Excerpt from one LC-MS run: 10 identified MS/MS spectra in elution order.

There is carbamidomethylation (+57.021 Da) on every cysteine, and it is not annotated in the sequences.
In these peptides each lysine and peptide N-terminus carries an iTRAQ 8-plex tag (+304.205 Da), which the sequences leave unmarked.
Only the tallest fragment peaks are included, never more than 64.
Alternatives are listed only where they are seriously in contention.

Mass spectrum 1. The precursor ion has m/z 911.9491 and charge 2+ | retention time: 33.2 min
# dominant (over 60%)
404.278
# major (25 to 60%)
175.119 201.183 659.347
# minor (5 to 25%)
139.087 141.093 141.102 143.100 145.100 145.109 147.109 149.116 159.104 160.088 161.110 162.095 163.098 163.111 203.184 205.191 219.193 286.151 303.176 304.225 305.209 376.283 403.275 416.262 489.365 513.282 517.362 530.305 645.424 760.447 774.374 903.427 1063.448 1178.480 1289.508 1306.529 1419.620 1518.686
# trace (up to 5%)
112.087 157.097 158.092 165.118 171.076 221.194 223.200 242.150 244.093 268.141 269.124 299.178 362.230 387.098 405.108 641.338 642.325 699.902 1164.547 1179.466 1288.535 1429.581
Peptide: VIQDCEDENIQR
Confidence in the match: near certain
Molecular formula: C67[13C]7H123N22[15N]O28S | Calculated mass: 1821.8834 Da
Interpreted peaks:
y1 +R	175.119
y2 +Q	303.176
y3 +I	416.262
y4 +N	530.305
y5 +E	659.347
y6 +D	774.374
y7 +E	903.427
y8 +C	1063.448
y9 +D	1178.480
y10 +Q	1306.529
y11 +I	1419.620
b1 +V	404.278
b2 +I	517.362
b3 +Q	645.424
b4 +D	760.447
b7 +CED	1164.547
y1-NH3	158.092
y2-NH3	286.151
y4-NH3	513.282
y5-H2O	641.338
y5-NH3	642.325
y10-H2O	1288.535
y10-NH3	1289.508
a1	376.283
a2	489.365
internal IQ	242.150
internal QD	244.093
internal DCE-H2O	387.098
internal DCE	405.108
immonium R-NH3	112.087

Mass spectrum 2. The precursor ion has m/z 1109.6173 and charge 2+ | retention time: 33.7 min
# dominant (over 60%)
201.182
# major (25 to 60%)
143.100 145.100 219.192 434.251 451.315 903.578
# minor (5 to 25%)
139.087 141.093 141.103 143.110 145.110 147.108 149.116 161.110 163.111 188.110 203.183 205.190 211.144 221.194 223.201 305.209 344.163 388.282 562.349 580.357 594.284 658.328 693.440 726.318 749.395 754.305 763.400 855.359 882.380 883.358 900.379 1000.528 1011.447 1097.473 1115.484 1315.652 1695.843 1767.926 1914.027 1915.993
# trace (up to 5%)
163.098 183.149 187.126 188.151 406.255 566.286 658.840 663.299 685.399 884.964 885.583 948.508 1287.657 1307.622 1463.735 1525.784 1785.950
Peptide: ECCEKPLLEK
Confidence in the match: near certain
Molecular formula: C75[13C]21H164N23[15N]3O28S2 | Calculated mass: 2217.2265 Da
Interpreted peaks:
y1 +K	451.315
y2 +E	580.357
y3 +L	693.440
y5 +PL	903.578
b1 +E	434.251
b2 +C	594.284
b3 +C	754.305
b4 +E	883.358
b5 +K	1315.652
b5++	658.328
b7 +PL	1525.784
b7++	763.400
b9 +LE	1767.926
y2-H2O	562.349
a1	406.255
a2	566.286
a3	726.318
a4	855.359
a5	1287.657
cleaved tag	305.209

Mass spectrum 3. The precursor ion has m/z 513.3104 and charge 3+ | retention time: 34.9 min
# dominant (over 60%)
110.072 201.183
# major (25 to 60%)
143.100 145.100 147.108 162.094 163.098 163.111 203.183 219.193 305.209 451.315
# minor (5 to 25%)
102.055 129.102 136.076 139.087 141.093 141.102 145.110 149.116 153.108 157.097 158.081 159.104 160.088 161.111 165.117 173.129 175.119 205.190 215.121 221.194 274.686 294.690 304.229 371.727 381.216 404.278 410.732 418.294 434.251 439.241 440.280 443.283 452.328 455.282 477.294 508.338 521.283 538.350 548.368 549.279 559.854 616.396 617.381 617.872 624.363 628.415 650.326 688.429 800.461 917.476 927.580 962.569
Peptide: FRPDGLPK
Confidence in the match: very likely
Molecular formula: C57[13C]14H116N18[15N]2O17 | Calculated mass: 1536.9238 Da
Interpreted peaks:
y1 +K	451.315
y2 +P	548.368
y2++	274.686
b4++	410.732
b5++ +G	439.241
cleaved tag	305.209

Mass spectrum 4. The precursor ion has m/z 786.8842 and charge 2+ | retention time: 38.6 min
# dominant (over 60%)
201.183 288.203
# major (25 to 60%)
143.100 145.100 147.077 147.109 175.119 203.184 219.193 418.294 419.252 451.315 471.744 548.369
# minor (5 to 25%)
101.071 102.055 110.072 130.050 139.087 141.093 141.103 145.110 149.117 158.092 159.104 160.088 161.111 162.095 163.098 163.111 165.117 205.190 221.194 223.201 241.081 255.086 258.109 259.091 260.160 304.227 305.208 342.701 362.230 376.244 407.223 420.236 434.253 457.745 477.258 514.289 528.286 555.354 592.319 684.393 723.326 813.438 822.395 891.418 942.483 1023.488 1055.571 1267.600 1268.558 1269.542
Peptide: NMGSAEFEDIR
Confidence in the match: very likely
Molecular formula: C59[13C]7H105N18[15N]O23S | Calculated mass: 1571.7557 Da
Interpreted peaks:
y1 +R	175.119
y2 +I	288.203
y9	1023.488
b1 +N	419.252
y1-NH3	158.092
b9-NH3	1268.558
immonium E	102.055

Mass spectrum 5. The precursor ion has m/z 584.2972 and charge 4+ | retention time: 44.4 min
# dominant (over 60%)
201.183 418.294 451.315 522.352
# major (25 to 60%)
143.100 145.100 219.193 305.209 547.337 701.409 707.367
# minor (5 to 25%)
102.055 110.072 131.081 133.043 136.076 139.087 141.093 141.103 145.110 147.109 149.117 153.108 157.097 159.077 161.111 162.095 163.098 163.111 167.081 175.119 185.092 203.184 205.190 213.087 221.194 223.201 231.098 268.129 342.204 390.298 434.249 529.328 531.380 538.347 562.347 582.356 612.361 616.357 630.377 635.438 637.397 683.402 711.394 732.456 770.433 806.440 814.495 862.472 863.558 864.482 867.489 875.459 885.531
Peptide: IECVSAETTEDCIAK
Confidence in the match: near certain
Molecular formula: C83[13C]14H164N24[15N]2O35S2 | Calculated mass: 2333.1704 Da
Interpreted peaks:
y1 +K	451.315
y2 +A	522.352
y3 +I	635.438
b1 +I	418.294
b2 +E	547.337
b3 +C	707.367
b4 +V	806.440
b2-H2O	529.328
b5-H2O	875.459
a1	390.298
immonium E	102.055
immonium C(cam)	133.043
cleaved tag	305.209

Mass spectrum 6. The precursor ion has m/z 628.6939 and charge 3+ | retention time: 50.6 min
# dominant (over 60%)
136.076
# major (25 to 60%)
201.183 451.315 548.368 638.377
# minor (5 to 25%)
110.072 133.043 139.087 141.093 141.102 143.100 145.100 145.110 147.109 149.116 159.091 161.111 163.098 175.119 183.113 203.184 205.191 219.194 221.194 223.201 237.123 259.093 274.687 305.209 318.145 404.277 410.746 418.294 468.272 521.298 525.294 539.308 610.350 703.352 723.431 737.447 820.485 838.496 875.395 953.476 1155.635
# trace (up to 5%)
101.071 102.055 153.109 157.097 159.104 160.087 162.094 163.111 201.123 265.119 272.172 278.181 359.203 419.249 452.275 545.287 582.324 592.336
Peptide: YGLVTYATYPK
Confidence in the match: near certain
Molecular formula: C76[13C]14H138N18[15N]2O23 | Calculated mass: 1883.0654 Da
Interpreted peaks:
y1 +K	451.315
y2 +P	548.368
y2++	274.687
b1 +Y	468.272
b2 +G	525.294
b3 +L	638.377
b4 +V	737.447
b5 +T	838.496
b5-H2O	820.485
b8-H2O	1155.635
internal VT-H2O	183.113
internal VT	201.123
immonium Y	136.076
cleaved tag	305.209

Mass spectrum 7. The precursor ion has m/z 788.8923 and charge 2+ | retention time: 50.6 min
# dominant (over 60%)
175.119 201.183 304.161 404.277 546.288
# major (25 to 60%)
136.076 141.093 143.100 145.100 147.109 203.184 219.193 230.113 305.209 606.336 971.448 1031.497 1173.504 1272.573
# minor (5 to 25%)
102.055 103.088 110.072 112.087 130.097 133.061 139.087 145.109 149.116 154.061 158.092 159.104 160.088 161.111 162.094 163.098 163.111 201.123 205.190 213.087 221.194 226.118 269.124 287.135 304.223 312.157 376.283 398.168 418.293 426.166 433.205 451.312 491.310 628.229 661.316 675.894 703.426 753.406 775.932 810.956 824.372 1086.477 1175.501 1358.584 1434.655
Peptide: VSDFYDIEER
Confidence in the match: near certain
Molecular formula: C63[13C]7H105N16[15N]O24 | Calculated mass: 1575.7724 Da
Interpreted peaks:
y1 +R	175.119
y2 +E	304.161
y3 +E	433.205
y4 +I	546.288
y5 +D	661.316
y6 +Y	824.372
y7 +F	971.448
y8 +D	1086.477
y9 +S	1173.504
b1 +V	404.277
b2 +S	491.310
b3 +D	606.336
b4 +F	753.406
b6 +YD	1031.497
y1-NH3	158.092
y2-NH3	287.135
a1	376.283
internal DFY	426.166
immonium E	102.055
immonium R-NH3	112.087
immonium Y	136.076

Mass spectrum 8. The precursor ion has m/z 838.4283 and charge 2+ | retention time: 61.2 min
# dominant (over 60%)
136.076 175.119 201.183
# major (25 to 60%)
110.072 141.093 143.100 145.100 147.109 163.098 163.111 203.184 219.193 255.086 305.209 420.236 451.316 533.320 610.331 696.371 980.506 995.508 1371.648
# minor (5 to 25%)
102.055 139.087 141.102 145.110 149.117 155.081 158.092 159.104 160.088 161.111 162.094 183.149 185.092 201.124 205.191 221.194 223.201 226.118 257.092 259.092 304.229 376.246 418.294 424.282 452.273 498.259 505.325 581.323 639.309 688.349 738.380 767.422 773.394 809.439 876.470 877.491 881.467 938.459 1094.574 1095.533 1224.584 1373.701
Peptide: FEDLEVSTFER
Confidence in the match: near certain
Molecular formula: C68[13C]7H114N17[15N]O25 | Calculated mass: 1674.8408 Da
Interpreted peaks:
y1 +R	175.119
y5	639.309
y6 +V	738.380
y8 +LE	980.506
y9 +D	1095.533
y10 +E	1224.584
b2 +FE	581.323
b4 +DL	809.439
y1-NH3	158.092
a1	424.282
immonium E	102.055

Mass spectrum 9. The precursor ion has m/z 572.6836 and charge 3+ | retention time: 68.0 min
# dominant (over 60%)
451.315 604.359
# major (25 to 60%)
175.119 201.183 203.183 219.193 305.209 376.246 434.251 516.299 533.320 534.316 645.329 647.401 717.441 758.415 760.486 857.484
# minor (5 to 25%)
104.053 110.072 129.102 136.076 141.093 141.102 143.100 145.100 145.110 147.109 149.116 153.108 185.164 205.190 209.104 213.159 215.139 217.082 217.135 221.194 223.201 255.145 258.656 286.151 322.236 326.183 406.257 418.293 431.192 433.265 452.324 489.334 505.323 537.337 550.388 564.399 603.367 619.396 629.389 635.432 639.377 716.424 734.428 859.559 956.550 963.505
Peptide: QTIIVVLENVQR
Confidence in the match: near certain
Molecular formula: C69[13C]7H134N21[15N]O22 | Calculated mass: 1715.0248 Da
Interpreted peaks:
y1 +R	175.119
y5	645.329
y6 +L	758.415
y7 +V	857.484
y8 +V	956.550
b1 +Q	433.265
b2 +T	534.316
b3 +I	647.401
b4 +I	760.486
b5 +V	859.559
y2-NH3	286.151
b3-H2O	629.389

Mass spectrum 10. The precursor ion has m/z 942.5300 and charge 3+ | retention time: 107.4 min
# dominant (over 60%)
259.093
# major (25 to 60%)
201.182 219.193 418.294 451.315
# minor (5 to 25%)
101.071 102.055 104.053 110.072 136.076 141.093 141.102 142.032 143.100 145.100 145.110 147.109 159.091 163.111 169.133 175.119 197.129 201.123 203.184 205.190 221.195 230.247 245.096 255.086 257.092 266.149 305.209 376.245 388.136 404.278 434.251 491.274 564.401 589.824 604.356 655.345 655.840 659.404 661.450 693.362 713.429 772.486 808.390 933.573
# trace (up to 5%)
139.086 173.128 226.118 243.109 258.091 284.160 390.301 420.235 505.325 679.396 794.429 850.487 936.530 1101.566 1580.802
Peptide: VTFNGLNQM[Oxidation]IVIELGTNPLK
Confidence in the match: very likely
Molecular formula: C113[13C]14H213N31[15N]2O36S | Calculated mass: 2824.5982 Da
Interpreted peaks:
y1 +K	451.315
y2 +L	564.401
y3 +P	661.450
b1 +V	404.278
b2 +T	505.325
b6	936.530
immonium Q	101.071
immonium E	102.055
immonium M	104.053
cleaved tag	305.209

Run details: The biological material was derived from Homo sapiens. Sample details: material: uterosacral ligament connective tissue. Digestion was done with trypsin. The instrument in this experiment was Q Exactive.